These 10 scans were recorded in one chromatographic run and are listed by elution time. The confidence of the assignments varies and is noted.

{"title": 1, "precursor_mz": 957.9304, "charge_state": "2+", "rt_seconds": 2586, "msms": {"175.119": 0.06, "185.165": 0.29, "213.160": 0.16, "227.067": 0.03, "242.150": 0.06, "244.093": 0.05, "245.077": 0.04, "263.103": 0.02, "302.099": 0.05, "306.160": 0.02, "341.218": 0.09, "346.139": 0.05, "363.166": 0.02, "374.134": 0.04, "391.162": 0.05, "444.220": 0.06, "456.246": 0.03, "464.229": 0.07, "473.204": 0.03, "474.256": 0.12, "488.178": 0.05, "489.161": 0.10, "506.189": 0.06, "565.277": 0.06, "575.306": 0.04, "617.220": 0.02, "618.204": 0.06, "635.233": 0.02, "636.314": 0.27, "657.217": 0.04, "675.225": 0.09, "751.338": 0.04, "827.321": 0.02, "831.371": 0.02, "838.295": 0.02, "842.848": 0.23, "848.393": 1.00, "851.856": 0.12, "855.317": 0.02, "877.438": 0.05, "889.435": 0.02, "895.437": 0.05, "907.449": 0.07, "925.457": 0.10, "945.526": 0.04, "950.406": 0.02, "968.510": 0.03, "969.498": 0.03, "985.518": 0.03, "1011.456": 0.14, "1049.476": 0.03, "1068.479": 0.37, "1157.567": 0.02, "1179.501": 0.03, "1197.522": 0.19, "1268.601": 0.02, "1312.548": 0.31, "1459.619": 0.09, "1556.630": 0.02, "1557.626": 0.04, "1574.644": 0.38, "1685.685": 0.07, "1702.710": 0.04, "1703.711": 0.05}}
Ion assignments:
m/z 848.393: y8
m/z 1574.644: y14
m/z 1068.479: y10
m/z 1312.548: y12
m/z 185.165: a2
m/z 636.314: y6
m/z 842.848: y15-H2O^2
m/z 1197.522: y11
m/z 213.160: b2
m/z 1011.456: y9
m/z 851.856: y15^2
m/z 341.218: b3
m/z 1459.619: y13
m/z 464.229: y4
m/z 1685.685: y15-NH3
m/z 565.277: y5
m/z 242.150: internal IQ
m/z 506.189: internal QN[Deamidated]FD
m/z 175.119: y1
m/z 244.093: internal QN[Deamidated]
m/z 302.099: internal DEG
m/z 1703.711: y15 M+1
m/z 391.162: internal QN[Deamidated]F
m/z 245.077: internal DE
m/z 751.338: y7
m/z 1557.626: y14-NH3
m/z 1702.710: y15
m/z 1179.501: y11-H2O
m/z 456.246: b4
m/z 227.067: internal DE-H2O
m/z 263.103: internal N[Deamidated]F
m/z 306.160: y2
m/z 831.371: y8-NH3
m/z 1556.630: y14-H2O
Proposed peptide: VIQN[Deamidated]FDEGYPDATGTMR (confident)
Error: -0.2 ppm; Intensity explained: 77%; Cleavages seen: 14 of 16; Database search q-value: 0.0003; Protein: Slr1855 protein (slr1855, P73606); Location: 49-65; Neutral mass: 1913.846 Da

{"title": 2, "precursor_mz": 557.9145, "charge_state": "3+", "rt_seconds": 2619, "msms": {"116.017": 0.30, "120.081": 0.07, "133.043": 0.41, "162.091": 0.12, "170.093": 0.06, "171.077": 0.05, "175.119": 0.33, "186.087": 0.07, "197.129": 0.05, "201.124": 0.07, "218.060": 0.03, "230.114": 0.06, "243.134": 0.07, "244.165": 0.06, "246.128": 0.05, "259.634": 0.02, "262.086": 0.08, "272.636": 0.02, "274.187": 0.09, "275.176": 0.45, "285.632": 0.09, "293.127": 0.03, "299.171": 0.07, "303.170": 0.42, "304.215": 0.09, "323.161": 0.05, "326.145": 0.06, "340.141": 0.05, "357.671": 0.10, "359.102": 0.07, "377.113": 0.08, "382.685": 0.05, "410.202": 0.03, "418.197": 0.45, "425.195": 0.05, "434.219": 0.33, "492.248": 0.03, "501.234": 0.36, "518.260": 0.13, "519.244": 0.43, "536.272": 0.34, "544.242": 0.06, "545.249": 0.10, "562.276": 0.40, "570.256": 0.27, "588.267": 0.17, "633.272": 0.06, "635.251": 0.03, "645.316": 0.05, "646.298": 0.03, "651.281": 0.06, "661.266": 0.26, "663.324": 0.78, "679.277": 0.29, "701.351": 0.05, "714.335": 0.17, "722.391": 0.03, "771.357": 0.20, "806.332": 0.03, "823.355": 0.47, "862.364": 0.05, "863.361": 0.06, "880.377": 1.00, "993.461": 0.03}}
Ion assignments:
m/z 880.377: y7
m/z 663.324: y5
m/z 823.355: y6
m/z 418.197: b3
m/z 275.176: a2
m/z 519.244: b4
m/z 303.170: b2
m/z 133.043: imm. C(cam)
m/z 562.276: y4
m/z 501.234: b4-H2O
m/z 434.219: y3
m/z 175.119: y1
m/z 679.277: b5
m/z 661.266: b5-H2O
m/z 545.249: y4-NH3
m/z 274.187: y2
m/z 262.086: internal TC[Carbamidomethyl]
m/z 377.113: internal DTC[Carbamidomethyl]
m/z 359.102: internal DTC[Carbamidomethyl]-H2O
m/z 230.114: internal TQ
m/z 651.281: a5
m/z 863.361: y7-H2O M+1
m/z 862.364: y7-H2O
m/z 645.316: y5-H2O
m/z 323.161: y5-H2O^2
m/z 646.298: y5-NH3
m/z 218.060: internal GC[Carbamidomethyl]
m/z 806.332: y6-NH3
m/z 993.461: y8
Proposed peptide: [Delta:H(2)C(2)]-IYDTC[Carbamidomethyl]IGC[Carbamidomethyl]TQC[Carbamidomethyl]VR (fairly confident)
Error: +0.1 ppm; Intensity explained: 70%; Cleavages seen: 11 of 12; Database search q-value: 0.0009; Protein: Photosystem I iron-sulfur center (psaC, P32422); Location: 7-19; Neutral mass: 1670.722 Da

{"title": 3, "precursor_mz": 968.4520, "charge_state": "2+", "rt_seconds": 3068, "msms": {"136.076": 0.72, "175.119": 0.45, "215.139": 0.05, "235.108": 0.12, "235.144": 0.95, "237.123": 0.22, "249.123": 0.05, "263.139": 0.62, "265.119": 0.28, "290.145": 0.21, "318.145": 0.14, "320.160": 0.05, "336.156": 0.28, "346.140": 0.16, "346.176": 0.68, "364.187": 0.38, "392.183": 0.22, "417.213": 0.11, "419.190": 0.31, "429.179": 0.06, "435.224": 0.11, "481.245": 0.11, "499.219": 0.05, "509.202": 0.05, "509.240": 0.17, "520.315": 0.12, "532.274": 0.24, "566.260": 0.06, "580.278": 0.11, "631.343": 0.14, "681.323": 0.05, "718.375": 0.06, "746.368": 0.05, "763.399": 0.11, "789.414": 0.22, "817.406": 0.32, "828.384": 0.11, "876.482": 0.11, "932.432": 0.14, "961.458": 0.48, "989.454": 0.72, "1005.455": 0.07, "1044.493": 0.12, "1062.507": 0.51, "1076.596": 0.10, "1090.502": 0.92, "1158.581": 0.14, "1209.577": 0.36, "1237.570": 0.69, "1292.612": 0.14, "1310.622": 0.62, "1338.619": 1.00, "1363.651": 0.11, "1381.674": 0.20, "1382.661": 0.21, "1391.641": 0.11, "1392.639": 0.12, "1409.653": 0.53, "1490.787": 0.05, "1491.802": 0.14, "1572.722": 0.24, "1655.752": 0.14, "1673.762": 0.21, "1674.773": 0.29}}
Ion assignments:
m/z 1338.619: y12
m/z 235.144: a2
m/z 1090.502: y10
m/z 989.454: y9
m/z 136.076: imm. Y
m/z 1237.570: y11
m/z 346.176: b3-H2O
m/z 263.139: b2
m/z 1409.653: y13
m/z 175.119: y1
m/z 364.187: b3
m/z 817.406: y7
m/z 419.190: y3
m/z 1674.773: y15 M+1
m/z 265.119: internal TY
m/z 336.156: internal TYA
m/z 1572.722: y14
m/z 532.274: y4
m/z 237.123: internal TY-CO
m/z 1673.762: y15
m/z 290.145: y2
m/z 509.240: b4-H2O
m/z 318.145: internal TYA-H2O
m/z 932.432: y8
m/z 1655.752: y15-H2O
m/z 631.343: y5
m/z 1392.639: y13-NH3
m/z 235.108: internal YA
m/z 435.224: internal VTYA
m/z 580.278: b5-H2O
m/z 1391.641: y13-H2O
m/z 249.123: internal TF
m/z 681.323: b6-H2O
m/z 746.368: y6
m/z 320.160: internal ATF
Proposed peptide: YVTYATFTGDAS[Formyl]VLEDR (fairly confident)
Error: -0.2 ppm; Intensity explained: 71%; Cleavages seen: 15 of 16; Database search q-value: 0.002; Protein: C-phycocyanin beta subunit (cpcB, Q54714); Location: 92-108; Neutral mass: 1934.889 Da

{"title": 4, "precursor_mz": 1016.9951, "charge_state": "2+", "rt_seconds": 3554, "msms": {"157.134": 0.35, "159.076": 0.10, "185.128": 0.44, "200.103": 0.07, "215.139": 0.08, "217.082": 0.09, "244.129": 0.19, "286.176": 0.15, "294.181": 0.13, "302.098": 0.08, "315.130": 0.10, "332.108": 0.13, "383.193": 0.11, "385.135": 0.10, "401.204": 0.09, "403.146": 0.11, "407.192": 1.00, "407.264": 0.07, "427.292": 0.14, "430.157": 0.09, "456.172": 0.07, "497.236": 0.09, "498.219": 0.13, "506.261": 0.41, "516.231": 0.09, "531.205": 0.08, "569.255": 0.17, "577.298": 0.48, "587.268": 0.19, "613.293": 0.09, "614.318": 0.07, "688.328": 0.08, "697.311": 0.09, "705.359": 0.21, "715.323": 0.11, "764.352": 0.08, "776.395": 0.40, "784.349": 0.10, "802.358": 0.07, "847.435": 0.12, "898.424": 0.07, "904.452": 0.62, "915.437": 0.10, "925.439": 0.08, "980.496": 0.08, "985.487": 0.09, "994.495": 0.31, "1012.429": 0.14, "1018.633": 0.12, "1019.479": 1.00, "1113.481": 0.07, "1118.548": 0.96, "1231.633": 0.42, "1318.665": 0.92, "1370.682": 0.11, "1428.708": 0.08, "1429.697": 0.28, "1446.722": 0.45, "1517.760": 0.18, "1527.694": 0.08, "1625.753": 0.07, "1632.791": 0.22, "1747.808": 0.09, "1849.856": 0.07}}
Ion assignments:
m/z 1446.722: y13
m/z 185.128: b2
m/z 157.134: a2
m/z 1429.697: b14
m/z 1632.791: y15
m/z 587.268: b6
m/z 569.255: b6-H2O
m/z 286.176: b3
m/z 383.193: b4-H2O
m/z 401.204: b4
m/z 1747.808: y16
m/z 1428.708: y13-H2O
Proposed peptide: IATDAN[Deamidated]FDLTGPVIC[Carbamidomethyl]PEAK (doubtful); alternatively IATDN[Deamidated]AFDLTGPVIC[Carbamidomethyl]PEAK (doubtful)
The peaks leave doubt about the order of one residue pair.
Neutral mass: 2031.976 Da

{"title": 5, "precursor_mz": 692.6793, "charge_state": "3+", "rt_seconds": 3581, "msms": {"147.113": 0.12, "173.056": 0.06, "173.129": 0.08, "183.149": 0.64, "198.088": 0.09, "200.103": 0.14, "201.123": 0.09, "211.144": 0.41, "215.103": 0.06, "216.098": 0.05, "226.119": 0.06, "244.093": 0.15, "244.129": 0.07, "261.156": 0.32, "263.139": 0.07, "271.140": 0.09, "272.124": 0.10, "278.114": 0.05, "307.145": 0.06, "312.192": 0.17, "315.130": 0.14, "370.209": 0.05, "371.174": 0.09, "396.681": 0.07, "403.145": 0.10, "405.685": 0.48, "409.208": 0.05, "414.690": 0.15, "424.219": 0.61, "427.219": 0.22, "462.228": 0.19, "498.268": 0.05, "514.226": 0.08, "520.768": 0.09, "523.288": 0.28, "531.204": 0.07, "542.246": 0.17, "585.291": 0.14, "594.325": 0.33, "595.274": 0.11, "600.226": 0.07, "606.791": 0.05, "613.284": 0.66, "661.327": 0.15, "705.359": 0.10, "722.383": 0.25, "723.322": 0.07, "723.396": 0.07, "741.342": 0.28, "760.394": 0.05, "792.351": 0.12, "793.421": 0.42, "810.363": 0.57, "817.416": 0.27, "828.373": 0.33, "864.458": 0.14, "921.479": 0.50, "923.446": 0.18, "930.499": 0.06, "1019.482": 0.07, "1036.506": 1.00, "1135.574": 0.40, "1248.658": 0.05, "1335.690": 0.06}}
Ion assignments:
m/z 817.416: y7
m/z 661.327: y5
m/z 930.499: y8
m/z 760.394: y6
m/z 409.208: y7^2
Proposed peptide: IMEMAAAIADQLGVTEQQR isolated at M+1 (tentative)
Neutral mass: 2075.016 Da (M+1 peak)

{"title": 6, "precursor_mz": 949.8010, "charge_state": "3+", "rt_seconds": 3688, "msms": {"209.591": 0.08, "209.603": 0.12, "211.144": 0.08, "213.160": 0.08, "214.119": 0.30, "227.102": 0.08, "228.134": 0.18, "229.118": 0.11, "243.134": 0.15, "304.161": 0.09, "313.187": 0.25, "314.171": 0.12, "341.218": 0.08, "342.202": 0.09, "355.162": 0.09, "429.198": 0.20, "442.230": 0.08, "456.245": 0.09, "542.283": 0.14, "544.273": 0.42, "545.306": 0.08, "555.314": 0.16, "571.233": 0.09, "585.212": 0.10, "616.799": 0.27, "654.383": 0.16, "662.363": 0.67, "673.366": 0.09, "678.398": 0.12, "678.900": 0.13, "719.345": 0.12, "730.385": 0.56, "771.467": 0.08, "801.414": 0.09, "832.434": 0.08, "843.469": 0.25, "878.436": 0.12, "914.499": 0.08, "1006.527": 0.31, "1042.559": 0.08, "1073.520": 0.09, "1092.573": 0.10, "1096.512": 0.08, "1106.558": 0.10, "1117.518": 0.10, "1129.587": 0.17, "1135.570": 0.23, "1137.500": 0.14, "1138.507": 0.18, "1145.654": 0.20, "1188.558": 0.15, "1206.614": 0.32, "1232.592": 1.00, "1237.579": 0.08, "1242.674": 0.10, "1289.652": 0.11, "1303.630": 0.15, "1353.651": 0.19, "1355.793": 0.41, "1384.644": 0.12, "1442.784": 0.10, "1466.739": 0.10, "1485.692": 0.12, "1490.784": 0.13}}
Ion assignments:
m/z 1232.592: y10
m/z 662.363: y5
m/z 616.799: y10^2
m/z 313.187: internal QAI
m/z 429.198: b4
m/z 1303.630: y11
m/z 1188.558: b11
m/z 542.283: b5
m/z 878.436: y7
m/z 314.171: internal EAI
m/z 229.118: b2
m/z 1117.518: b10
m/z 571.233: internal PEQTD
m/z 355.162: internal PEQ
m/z 442.230: internal QAIE
Proposed peptide: LDEAIADFNQAIELAPEQTDPYLNR isolated at M+1 (fairly confident)
Intensity explained: 33%; Cleavages seen: 9 of 24; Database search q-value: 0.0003; Protein: Sll0886 protein (sll0886, Q55362); Location: 99-123; Neutral mass: 2846.381 Da (M+1 peak)

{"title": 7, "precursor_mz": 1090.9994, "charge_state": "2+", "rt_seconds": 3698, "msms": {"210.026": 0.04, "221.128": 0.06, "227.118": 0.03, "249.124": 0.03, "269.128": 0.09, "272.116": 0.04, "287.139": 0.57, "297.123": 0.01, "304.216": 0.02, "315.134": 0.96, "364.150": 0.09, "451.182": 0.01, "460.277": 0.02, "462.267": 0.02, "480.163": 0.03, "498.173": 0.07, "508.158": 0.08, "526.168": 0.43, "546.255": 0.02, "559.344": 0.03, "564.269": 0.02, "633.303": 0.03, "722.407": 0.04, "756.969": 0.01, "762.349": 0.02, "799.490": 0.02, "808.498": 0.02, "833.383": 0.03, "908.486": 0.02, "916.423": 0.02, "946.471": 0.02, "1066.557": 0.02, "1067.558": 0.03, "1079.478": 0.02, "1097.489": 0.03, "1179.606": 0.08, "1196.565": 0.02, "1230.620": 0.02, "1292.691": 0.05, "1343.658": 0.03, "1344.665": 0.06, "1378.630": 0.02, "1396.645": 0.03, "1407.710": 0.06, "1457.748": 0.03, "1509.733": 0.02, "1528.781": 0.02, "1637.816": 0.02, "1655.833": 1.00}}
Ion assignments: no assignments
Proposed peptide: no confident match
Neutral mass: 2179.984 Da

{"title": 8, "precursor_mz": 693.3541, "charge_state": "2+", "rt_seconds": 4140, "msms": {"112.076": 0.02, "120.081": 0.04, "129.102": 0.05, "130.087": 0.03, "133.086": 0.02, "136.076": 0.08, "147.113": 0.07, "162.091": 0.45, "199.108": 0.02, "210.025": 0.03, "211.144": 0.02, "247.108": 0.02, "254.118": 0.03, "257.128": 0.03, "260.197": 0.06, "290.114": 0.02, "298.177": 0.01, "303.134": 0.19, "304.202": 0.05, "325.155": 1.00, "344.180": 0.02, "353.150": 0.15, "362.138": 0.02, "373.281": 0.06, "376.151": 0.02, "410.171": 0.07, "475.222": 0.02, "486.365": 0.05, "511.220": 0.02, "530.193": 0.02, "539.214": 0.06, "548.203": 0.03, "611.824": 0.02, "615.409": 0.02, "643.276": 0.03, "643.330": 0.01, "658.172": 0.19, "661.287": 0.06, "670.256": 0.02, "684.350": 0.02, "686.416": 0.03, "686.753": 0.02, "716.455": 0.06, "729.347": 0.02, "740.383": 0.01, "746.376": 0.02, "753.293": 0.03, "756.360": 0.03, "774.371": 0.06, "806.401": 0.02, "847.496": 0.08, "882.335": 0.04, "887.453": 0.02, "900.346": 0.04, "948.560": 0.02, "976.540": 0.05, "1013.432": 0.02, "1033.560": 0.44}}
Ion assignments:
m/z 325.155: a2
m/z 162.091: a1
m/z 1033.560: y9
m/z 353.150: b2
m/z 847.496: y7
m/z 136.076: imm. Y
m/z 147.113: y1
m/z 410.171: b3
m/z 260.197: y2
m/z 373.281: y3
m/z 716.455: y6
m/z 539.214: b4
m/z 129.102: y1-H2O
m/z 486.365: y4
m/z 976.540: y8
m/z 900.346: b7
m/z 882.335: b7-H2O
m/z 130.087: y1-NH3
m/z 753.293: b6-H2O
m/z 475.222: internal MTEL
m/z 670.256: b5
m/z 1013.432: b8
m/z 615.409: y5
m/z 344.180: internal TEL
m/z 362.138: internal EMT
m/z 511.220: a4
m/z 684.350: parent-H2O^2
Proposed peptide: [Delta:H(2)C(2)]-YYGEMTELLLK (leaning)
Neutral mass: 1384.694 Da

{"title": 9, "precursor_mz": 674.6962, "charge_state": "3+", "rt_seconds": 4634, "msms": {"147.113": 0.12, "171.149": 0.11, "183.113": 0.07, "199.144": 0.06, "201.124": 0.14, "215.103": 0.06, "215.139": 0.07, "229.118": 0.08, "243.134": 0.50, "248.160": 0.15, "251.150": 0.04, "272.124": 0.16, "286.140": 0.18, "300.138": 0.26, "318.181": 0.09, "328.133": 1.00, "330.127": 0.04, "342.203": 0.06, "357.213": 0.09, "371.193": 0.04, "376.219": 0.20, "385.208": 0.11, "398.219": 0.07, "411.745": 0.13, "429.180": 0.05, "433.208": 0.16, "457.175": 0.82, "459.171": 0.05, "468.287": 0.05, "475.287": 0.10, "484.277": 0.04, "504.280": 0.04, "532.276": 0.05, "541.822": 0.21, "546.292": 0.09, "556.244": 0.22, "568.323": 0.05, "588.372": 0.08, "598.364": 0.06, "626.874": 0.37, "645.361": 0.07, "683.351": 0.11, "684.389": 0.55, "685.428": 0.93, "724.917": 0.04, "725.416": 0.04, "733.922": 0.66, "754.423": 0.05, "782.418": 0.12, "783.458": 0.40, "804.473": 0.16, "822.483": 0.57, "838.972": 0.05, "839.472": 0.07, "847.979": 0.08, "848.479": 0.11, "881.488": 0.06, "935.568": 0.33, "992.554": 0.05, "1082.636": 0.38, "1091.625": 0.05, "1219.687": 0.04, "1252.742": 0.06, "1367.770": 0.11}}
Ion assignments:
m/z 328.133: b3
m/z 685.428: y7
m/z 457.175: b4
m/z 733.922: y14^2
m/z 822.483: y8
m/z 684.389: y13^2
m/z 243.134: internal LE
m/z 783.458: y15^2
m/z 1082.636: y10
m/z 626.874: y12^2
m/z 935.568: y9
m/z 300.138: a3
m/z 556.244: b5
m/z 541.822: y10^2
m/z 376.219: y4
m/z 286.140: internal DGL
m/z 272.124: internal VDG
m/z 433.208: internal DGLF
m/z 804.473: y8-H2O
m/z 248.160: y2
m/z 201.124: internal EV-CO
m/z 411.745: y8^2
m/z 147.113: y1
m/z 171.149: internal VV-CO
m/z 1367.770: y13
m/z 385.208: internal VDGL
m/z 848.479: y16^2 M+1
m/z 475.287: y5
m/z 318.181: internal GLF
m/z 229.118: internal EV
m/z 847.979: y16^2
m/z 588.372: y6
m/z 839.472: y16-H2O^2 M+1
m/z 215.139: internal LE-CO
m/z 398.219: internal FLH
m/z 342.203: internal LEV
m/z 215.103: internal VD
m/z 598.364: y11^2
m/z 199.144: internal VV
m/z 1252.742: y12
m/z 838.972: y16-H2O^2
m/z 468.287: y9^2
m/z 429.180: a4
m/z 371.193: internal VVDG
m/z 725.416: y14-NH3^2
m/z 251.150: internal LH
m/z 724.917: y14-H2O^2
Proposed peptide: C[Pyro-carbamidomethyl]ALEVVDGLFLHPLVGATK (leaning)
Neutral mass: 2021.067 Da

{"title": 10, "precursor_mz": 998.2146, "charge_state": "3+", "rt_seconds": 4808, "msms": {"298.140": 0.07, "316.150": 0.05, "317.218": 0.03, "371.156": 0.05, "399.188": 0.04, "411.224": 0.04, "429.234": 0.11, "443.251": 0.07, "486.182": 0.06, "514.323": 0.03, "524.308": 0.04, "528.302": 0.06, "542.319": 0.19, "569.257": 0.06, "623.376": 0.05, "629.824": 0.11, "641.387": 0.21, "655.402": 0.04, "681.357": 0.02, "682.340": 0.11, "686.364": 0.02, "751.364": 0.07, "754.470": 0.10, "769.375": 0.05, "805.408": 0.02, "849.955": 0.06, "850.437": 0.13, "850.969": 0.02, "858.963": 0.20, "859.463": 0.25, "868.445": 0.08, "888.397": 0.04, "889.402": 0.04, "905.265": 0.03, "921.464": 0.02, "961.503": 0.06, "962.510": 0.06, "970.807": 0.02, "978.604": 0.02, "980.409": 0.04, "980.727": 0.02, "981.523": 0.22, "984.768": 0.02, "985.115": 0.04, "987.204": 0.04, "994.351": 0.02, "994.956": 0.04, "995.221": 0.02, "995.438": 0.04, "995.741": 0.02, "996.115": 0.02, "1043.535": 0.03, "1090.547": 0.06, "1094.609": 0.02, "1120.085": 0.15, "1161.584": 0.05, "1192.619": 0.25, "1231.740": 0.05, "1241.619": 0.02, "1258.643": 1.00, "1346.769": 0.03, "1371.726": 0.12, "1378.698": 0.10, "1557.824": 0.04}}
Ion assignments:
m/z 1258.643: y11
m/z 1192.619: b11-NH3
m/z 641.387: b6
m/z 542.319: b5
m/z 1120.085: y20^2
m/z 1371.726: y12
m/z 429.234: b4
m/z 629.824: y11^2
m/z 682.340: internal PN[Deamidated]N[Deamidated]QLL
m/z 754.470: b7
m/z 298.140: b3-H2O
m/z 443.251: internal DTLI
m/z 962.510: y8 M+1
m/z 961.503: y8
m/z 1090.547: y9
m/z 569.257: internal PN[Deamidated]N[Deamidated]QL
m/z 623.376: b6-H2O
m/z 1161.584: y10
m/z 316.150: b3
m/z 399.188: internal PAET
m/z 1557.824: y14
m/z 524.308: b5-H2O
m/z 411.224: b4-H2O
m/z 514.323: a5
m/z 686.364: y12^2
m/z 1241.619: y11-NH3
Proposed peptide: VDTLIVIPN[Deamidated]N[Deamidated]QLLSVIPAETPLQEAFR (tentative); alternatively VDTLIVIPN[Deamidated]NQ[Deamidated]LLSVIPAETPLQEAFR (doubtful); alternatively VDTLIVIPNN[Deamidated]Q[Deamidated]LLSVIPAETPLQEAFR (doubtful)
The doubt is over which residue is modified.
Protein: Cell division protein FtsZ (ftsZ, P73456); Location: 213-239; Neutral mass: 2991.622 Da

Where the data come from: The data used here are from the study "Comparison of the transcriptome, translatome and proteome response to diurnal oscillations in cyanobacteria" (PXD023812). Organism(s): Synechocystis sp. PCC 6803 substr. GT-I. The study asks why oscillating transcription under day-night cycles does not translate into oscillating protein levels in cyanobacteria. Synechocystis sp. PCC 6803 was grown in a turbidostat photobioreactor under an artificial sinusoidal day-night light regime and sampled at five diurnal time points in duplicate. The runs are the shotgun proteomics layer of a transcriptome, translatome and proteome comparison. Sample details: strain: PCC 6803 substrain GT-I; material: cells; medium: BG-11; setting: turbidostat photobioreactor, artificial day-night light regime, 7% CO2. Peptides were produced with trypsin as the protease. Which instrument and fragmentation? Q Exactive HF and HCD.